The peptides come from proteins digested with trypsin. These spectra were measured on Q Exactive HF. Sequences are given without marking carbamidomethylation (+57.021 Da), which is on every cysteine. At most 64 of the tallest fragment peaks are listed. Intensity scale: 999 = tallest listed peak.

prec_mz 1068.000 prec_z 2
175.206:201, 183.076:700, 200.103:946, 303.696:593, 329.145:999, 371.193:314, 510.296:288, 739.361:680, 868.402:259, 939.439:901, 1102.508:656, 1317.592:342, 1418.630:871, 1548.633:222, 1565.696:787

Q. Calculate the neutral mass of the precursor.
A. The calculation (m/z − 1.00728) × 2 returns 2133.985 Da.

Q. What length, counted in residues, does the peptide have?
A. The peptide is 19 residues long.

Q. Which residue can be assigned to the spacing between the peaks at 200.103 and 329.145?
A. The peaks are 129.042 apart, matching glutamate (E) with residue mass 129.043.

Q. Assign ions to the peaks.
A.
ion	m/z
b_2-NH3	183.076
b_2	200.103
b_3	329.145
internal QEL	371.193
y_4	510.296
y_7	739.361
y_8	868.402
y_9	939.439
y_10	1102.508
y_12	1317.592
y_13	1418.630
y_14	1565.696

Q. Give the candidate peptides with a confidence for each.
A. AQELQFTNTYAEGGDYVTK
Est. probability: 0.99

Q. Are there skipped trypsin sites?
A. No missed sites.

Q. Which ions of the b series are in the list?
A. b2 and b3.

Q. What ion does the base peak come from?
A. For m/z 329.145, the assignment is b_3: the first 3 residues (AQE), charge 1+.

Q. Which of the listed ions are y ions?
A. y4, y7, y8, y9, y10, y12, y13 and y14.